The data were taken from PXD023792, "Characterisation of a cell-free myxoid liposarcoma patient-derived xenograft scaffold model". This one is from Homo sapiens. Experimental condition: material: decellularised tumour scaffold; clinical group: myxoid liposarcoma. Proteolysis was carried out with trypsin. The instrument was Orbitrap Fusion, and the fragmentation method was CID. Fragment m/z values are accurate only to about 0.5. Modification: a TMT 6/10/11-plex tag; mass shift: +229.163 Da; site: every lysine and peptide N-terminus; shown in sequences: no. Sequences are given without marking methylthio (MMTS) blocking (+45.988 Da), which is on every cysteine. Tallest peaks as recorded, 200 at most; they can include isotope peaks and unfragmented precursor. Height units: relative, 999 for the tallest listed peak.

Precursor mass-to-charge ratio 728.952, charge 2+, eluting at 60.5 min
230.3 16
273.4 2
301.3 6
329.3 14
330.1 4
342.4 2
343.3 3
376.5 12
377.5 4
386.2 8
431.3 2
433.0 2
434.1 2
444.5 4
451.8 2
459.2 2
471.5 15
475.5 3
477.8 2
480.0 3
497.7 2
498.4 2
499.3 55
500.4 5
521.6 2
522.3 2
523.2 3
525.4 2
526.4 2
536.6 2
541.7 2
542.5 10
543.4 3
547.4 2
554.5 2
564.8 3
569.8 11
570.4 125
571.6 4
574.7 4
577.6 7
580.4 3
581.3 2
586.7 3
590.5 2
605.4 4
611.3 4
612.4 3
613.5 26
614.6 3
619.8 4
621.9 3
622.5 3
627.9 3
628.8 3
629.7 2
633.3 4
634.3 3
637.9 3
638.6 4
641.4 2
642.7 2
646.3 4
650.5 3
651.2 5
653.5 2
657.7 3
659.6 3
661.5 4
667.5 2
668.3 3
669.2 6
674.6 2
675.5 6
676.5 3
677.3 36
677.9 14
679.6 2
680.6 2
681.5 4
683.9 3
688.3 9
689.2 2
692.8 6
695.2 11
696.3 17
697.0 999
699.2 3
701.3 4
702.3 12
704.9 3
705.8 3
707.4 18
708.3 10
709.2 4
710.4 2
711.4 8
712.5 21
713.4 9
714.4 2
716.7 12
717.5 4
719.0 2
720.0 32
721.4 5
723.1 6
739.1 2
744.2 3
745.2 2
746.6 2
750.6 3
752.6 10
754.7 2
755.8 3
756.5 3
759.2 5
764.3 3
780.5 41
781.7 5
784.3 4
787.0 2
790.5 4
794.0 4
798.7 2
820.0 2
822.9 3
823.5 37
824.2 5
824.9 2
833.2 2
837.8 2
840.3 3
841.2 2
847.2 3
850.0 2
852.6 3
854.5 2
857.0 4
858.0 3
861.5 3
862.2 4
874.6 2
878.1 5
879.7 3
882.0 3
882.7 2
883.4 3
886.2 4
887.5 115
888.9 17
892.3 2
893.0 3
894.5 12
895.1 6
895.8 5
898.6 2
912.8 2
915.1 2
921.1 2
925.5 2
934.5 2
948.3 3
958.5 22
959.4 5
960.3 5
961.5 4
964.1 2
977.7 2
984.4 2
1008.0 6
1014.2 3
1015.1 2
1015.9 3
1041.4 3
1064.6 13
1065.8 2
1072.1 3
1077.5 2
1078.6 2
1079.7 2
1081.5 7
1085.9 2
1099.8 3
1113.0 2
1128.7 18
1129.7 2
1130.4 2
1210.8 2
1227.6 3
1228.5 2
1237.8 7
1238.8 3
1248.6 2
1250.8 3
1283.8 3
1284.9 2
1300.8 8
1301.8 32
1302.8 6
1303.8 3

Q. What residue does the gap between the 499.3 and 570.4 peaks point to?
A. The difference is 71.1, which corresponds to alanine (A), residue mass 71.0.

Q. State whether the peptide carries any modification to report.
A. Yes, this peptide has oxidation on M9.

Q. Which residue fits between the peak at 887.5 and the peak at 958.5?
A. The gap equals 71.0 and corresponds to alanine (A), which has a residue mass of 71.0.

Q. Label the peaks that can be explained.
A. 677.3 y4, 887.5 y6, 958.5 y7, 499.3 b3, 570.4 b4, 780.5 b6, 720.0 p-H2O(2+), 500.4 b3+i, 959.4 y7+i

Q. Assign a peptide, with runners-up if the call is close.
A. VGLAPLPGM[Oxidation]K, 98%

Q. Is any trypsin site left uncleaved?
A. Missed sites: 0.

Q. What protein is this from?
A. Receptor-type tyrosine-protein phosphatase gamma (PTPRG, P23470), residues 1192 to 1201.